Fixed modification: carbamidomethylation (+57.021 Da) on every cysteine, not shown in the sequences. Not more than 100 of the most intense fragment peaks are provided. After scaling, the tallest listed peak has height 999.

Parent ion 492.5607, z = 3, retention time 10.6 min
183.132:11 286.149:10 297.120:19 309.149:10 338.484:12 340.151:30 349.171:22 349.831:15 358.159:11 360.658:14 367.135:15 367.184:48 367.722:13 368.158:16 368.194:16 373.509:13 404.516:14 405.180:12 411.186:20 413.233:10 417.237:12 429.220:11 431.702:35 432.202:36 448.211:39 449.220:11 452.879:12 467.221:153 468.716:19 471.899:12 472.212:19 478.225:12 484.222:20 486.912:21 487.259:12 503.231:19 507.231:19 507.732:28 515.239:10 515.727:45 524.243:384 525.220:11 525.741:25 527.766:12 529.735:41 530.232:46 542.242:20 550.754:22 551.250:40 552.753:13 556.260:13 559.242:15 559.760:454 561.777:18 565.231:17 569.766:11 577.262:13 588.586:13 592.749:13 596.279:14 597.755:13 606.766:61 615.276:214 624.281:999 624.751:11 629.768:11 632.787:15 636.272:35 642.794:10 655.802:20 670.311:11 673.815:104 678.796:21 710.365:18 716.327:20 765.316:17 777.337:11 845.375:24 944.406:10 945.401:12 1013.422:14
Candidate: EVEANAERESGER
Confidence: 0.99
Modified residues: none | Formula: C57H94N20O26 | Calculated mass: 1474.6648 Da | Error: -3.1 ppm | Explained intensity: 73% | Backbone bonds with an ion: 8 of 12 | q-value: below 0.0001 | Residues the ladder does not order: R8-E9, S10-R13
Interpreted peaks: 448.211: y4, 367.184: y6++, 431.702: y7++, 467.221: y8++, 524.243: y9++, 559.760: y10++, 373.509: y10+++, 624.281: y11++, 673.815: y12++, 358.159: b3, 286.149: y2-H2O, 559.242: y5-H2O, 716.327: y6-NH3, 845.375: y7-NH3, 515.239: y9-H2O++, 515.727: y9-NH3++, 550.754: y10-H2O++, 551.250: y10-NH3++, 615.276: y11-H2O++, 340.151: b3-H2O, 411.186: b4-H2O, 432.202: y7++ M+1

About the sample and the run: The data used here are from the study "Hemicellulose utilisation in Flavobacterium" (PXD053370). The sample material stems from Flavobacterium sp. F52. Cultures harvested at mid-late growth, lysed by boiling in LDS buffer, single SDS-PAGE gel band excised, reduced/alkylated, trypsin digested; nanoLC-ESI-MS/MS on Orbitrap Fusion, 60 min gradient, 25 cm column; MaxQuant LFQ. Sample details: strain: DSM2064 (UW101); material: whole cells; medium: minimal A medium with glucose. Enzymatic digestion was performed using trypsin. Note that the instrument was Orbitrap Fusion.